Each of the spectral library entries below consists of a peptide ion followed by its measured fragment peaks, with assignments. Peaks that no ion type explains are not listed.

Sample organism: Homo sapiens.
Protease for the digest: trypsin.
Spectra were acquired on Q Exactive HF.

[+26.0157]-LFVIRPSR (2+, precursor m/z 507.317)
112.11 17 a1
175.12 18 y1
259.18 100 a2
287.18 76 b2
359.20 19 y3
386.25 8 b3
437.77 18 y7++
611.36 41 y5-NH3
655.44 12 b5
710.43 58 y6-NH3
857.51 16 y7-NH3
Certainty: 85%